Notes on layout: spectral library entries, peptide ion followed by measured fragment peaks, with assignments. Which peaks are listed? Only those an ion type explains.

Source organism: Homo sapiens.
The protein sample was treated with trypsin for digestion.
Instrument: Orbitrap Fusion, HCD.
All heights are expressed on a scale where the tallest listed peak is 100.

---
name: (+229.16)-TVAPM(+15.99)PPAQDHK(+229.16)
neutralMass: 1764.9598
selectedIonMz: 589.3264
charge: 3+
mz: [167.117, 195.113, 230.170, 245.096, 257.171, 266.149, 331.218, 370.201, 376.276, 402.293, 414.228, 430.286, 462.761, 473.328, 501.323, 509.234, 511.283, 513.334, 567.992, 568.330, 598.373, 628.361, 681.410, 739.394, 745.417, 756.410, 827.460, 924.507, 1021.562]
relInt: [5, 6, 46, 6, 8, 6, 13, 7, 34, 6, 6, 23, 14, 12, 100, 7, 30, 40, 5, 6, 9, 10, 25, 5, 19, 8, 8, 18, 15]
assignment: ["internal PP-CO", "internal PP", "intact tag", "internal PM(+15.99)", "y2++", "internal PPA", "b1", "y4-NH3++", "y1", "a2", "y5++", "b2", "y6++", "a3", "b3", "internal PPAQD", "y7++", "y2", "precursor-CH4SO+++", "precursor-CH4SO+++ isotope", "b4", "y3", "b5-CH4SO", "y4-NH3", "b5", "y4", "y5", "y6", "y7"]
Est. probability: 0.99

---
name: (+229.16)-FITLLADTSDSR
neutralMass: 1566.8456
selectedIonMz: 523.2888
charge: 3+
mz: [158.092, 175.118, 217.081, 230.170, 244.141, 245.123, 262.150, 349.242, 377.235, 464.208, 490.319, 547.247, 565.259, 573.359, 591.368, 662.274, 680.285, 686.445, 704.452, 733.313, 751.321, 864.397]
relInt: [8, 11, 10, 37, 8, 9, 100, 11, 30, 12, 40, 7, 32, 42, 92, 13, 27, 15, 63, 14, 33, 11]
assignment: ["y1-NH3", "y1", "internal DT", "intact tag", "y2-H2O", "y2-NH3", "y2", "a1", "b1", "y4", "b2", "y5-H2O", "y5", "b3-H2O", "b3", "y6-H2O", "y6", "b4-H2O", "b4", "y7-H2O", "y7", "y8"]
Est. probability: 0.99

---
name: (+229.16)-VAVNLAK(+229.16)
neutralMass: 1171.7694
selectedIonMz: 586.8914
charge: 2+
mz: [230.170, 301.243, 329.238, 372.280, 376.275, 400.275, 447.313, 499.345, 560.395, 613.385, 674.440, 698.478, 726.477, 773.511, 797.511, 844.544]
relInt: [100, 18, 21, 4, 39, 24, 13, 12, 7, 16, 16, 4, 9, 9, 7, 18]
assignment: ["intact tag", "a1", "b1", "a2", "y1", "b2", "y2", "b3", "y3", "b4", "y4", "a5", "b5", "y5", "b6", "y6"]
Est. probability: 0.99

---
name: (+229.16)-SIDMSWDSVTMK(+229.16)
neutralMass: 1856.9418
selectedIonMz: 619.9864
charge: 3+
mz: [159.091, 159.111, 187.107, 201.122, 203.066, 230.169, 246.124, 274.119, 302.113, 317.203, 376.275, 402.288, 430.286, 507.316, 545.312, 608.362, 676.352, 707.431, 735.387, 745.374, 763.385, 794.458, 909.481, 1064.492, 1133.512, 1151.516]
relInt: [100, 9, 5, 7, 5, 33, 5, 7, 5, 11, 72, 4, 13, 59, 75, 94, 48, 7, 13, 29, 74, 11, 7, 20, 14, 7]
assignment: ["immonium W", "internal SV-CO", "internal SV", "internal VT", "internal DS", "intact tag", "internal SW-CO", "internal SW", "internal WD", "b1", "y1", "a2", "b2", "y2", "b3", "y3", "b4", "y4", "a5", "b5-H2O", "b5", "y5", "y6", "b7", "b8-H2O", "b8"]
Est. probability: 0.99

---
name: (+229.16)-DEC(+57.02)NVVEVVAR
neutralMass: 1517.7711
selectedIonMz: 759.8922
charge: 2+
mz: [158.092, 175.118, 229.126, 230.170, 246.156, 328.191, 345.192, 444.292, 446.245, 474.239, 573.334, 634.267, 672.402, 748.311, 751.378, 771.468, 819.388, 847.379, 885.517, 946.446, 1045.544, 1075.489, 1273.612]
relInt: [18, 100, 22, 67, 19, 18, 50, 48, 18, 30, 12, 16, 17, 93, 17, 12, 26, 90, 13, 40, 32, 93, 12]
assignment: ["y1-NH3", "y1", "y2-NH3", "intact tag", "y2", "y6-NH3++", "b1", "y4", "a2", "b2", "y5", "b3", "y6", "b4", "precursor-NH3++", "y7", "a5", "b5", "y8", "b6", "y9", "b7", "b9"]
Est. probability: 0.99

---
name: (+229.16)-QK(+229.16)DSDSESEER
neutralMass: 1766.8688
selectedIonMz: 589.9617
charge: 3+
mz: [175.119, 230.170, 304.161, 330.234, 415.763, 516.790, 520.229, 583.962, 624.826, 668.340, 736.305]
relInt: [100, 83, 47, 24, 48, 49, 29, 32, 29, 34, 36]
assignment: ["y1", "intact tag", "y2", "a1", "b3++", "b5++", "y4", "precursor-H2O+++", "b7++", "b8++", "y6"]
Est. probability: 0.98